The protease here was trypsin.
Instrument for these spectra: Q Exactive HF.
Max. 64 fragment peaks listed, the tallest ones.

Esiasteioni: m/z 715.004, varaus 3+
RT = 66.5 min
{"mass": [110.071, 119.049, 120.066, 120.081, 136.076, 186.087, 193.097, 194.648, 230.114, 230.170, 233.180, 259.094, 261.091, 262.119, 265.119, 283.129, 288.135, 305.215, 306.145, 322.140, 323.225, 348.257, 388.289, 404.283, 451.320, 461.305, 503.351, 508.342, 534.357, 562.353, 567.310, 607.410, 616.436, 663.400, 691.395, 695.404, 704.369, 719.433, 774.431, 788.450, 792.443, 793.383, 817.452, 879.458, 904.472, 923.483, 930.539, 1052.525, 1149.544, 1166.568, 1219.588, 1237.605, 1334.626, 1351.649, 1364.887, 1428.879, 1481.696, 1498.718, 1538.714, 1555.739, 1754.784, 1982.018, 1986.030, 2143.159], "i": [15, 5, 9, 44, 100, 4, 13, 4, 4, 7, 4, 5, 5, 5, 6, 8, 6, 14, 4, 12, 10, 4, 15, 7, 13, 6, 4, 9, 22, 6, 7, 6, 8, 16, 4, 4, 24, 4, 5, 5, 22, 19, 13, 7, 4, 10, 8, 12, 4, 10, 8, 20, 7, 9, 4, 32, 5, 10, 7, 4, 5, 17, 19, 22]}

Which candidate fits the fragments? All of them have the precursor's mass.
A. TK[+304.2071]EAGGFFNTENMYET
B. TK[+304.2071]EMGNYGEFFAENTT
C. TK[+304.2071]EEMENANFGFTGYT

C, namely TK[+304.2071]EEMENANFGFTGYT.

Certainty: 99%
Ions assigned:
120.066	y1
120.081	imm(F)
136.076	imm(Y)
186.087	int NA
259.094	int EE
261.091	int EM
262.119	int NF
265.119	y2-H2O
283.129	y2
288.135	int GFT-H2O
305.215	cleaved tag
306.145	int GFT
322.140	y3-H2O
534.357	b2
562.353	int K[+304.2071]E
663.400	b3
691.395	int K[+304.2071]EE
774.431	b4-H2O
792.443	b4
923.483	b5
1052.525	b6
1149.544	b7-NH3
1166.568	b7
1219.588	b8-H2O
1237.605	b8
1334.626	b9-NH3
1351.649	b9
1481.696	b10-NH3
1498.718	b10
1538.714	b11-NH3
1555.739	b11